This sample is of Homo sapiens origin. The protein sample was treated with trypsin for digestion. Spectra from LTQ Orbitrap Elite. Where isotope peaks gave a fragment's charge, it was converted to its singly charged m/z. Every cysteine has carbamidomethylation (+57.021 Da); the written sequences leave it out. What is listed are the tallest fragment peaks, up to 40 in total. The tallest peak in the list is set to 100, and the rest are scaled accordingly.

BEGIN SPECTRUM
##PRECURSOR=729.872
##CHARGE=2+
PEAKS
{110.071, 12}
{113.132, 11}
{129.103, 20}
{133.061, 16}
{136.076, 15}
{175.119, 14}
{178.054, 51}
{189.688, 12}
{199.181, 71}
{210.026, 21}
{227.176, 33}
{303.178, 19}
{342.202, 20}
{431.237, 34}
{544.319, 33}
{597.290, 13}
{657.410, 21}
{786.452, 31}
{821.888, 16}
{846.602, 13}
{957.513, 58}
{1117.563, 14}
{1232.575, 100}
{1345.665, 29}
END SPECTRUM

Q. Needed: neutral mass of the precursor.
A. That works out to 1457.729 Da: (m/z − 1.00728) × 2.

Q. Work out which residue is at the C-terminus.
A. R (arginine).

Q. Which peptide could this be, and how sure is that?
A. LLDCGNELLQQR
Estimated probability: 99%

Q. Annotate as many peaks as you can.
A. 175.12 y1 +R, 303.18 y2 +Q, 431.24 y3 +Q, 544.32 y4 +L, 657.41 y5 +L, 786.45 y6 +E, 957.51 y8 +GN, 1117.56 y9 +C, 1232.58 y10 +D, 1345.67 y11 +L, 227.18 b2 +LL, 342.20 b3 +D, 199.18 a2

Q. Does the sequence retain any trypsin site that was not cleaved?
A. The peptide contains none.

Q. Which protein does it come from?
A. RecQ-like DNA helicase BLM (BLM, P54132), residues 393 to 404.

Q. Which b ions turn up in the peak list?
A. b2 and b3.